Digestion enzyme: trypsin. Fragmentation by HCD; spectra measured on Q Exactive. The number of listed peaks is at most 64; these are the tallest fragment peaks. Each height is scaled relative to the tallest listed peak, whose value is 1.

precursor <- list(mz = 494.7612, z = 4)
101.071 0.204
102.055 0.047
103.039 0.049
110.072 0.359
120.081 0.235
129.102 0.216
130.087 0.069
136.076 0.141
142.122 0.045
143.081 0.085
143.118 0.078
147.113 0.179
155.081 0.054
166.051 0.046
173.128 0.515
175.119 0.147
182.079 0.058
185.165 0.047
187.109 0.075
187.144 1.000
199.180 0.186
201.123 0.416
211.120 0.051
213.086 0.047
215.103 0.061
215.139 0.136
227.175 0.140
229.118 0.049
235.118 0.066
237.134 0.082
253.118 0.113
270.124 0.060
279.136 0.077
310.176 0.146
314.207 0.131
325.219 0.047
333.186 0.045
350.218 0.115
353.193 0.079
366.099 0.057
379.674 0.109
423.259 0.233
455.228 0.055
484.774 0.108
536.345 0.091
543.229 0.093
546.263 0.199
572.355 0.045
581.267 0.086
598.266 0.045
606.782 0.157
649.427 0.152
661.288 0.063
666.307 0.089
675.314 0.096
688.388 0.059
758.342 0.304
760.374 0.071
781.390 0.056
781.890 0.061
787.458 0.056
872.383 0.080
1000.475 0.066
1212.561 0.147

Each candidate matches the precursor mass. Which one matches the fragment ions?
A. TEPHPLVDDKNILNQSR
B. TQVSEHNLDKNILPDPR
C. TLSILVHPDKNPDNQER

Chosen: C (TLSILVHPDKNPDNQER). In terms of matched b and y ions, the counts are 1 for A, 2 for B and 12 for C.

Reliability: confident
Assignments:
* 101.07 = Imm-Q
* 102.06 = Imm-E
* 110.07 = Imm-H
* 175.12 = y1
* 187.14 = a2
* 215.14 = b2
* 314.21 = internal LSI
* 350.22 = internal LVH
* 379.67 = y6++
* 455.23 = internal PDKN
* 546.26 = y4
* 598.27 = y10-NH3++
* 606.78 = y10++
* 661.29 = y5
* 666.31 = y11-H2O++
* 675.31 = y11++
* 758.34 = y6
* 781.39 = y13++
* 781.89 = y13++ iso1
* 872.38 = y7
* 1000.48 = y8
* 1212.56 = y10